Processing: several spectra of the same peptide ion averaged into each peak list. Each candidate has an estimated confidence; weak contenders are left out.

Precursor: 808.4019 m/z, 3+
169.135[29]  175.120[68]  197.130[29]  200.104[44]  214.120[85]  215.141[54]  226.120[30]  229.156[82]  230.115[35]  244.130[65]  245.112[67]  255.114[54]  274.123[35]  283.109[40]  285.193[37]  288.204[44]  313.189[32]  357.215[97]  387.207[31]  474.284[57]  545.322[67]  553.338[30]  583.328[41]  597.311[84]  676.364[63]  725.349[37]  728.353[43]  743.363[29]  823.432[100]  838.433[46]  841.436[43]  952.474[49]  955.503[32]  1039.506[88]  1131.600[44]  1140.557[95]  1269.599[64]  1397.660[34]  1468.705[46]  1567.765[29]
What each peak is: 175.120 (y1 +R); 288.204 (y2 +L); 474.284 (y3 +W); 545.322 (y4 +A); 676.364 (y5 +M); 823.432 (y6 +F); 952.474 (y7 +E); 1039.506 (y8 +S); 1140.557 (y9 +T); 1269.599 (y10 +E); 1397.660 (y11 +Q); 1468.705 (y12 +A); 1567.765 (y13 +V); 214.120 (b3 +AAA); 313.189 (b4 +V); 743.363 (b8); 725.349 (b8-H2O); 838.433 (b9-H2O); 285.193 (a4); 197.130 (internal TI-H2O); 200.104 (internal AQ); 215.141 (internal TI)
Rank 1: AAAVEAETIVAQETSEFMAWLR
Confidence in the match: 99%
Modifications: none
Formula: C107H167N27O35S
Share of listed intensity explained: 58%
Stretches of unproven order: E5-T8

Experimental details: Source organism: Escherichia coli. The fragmentation method was HCD.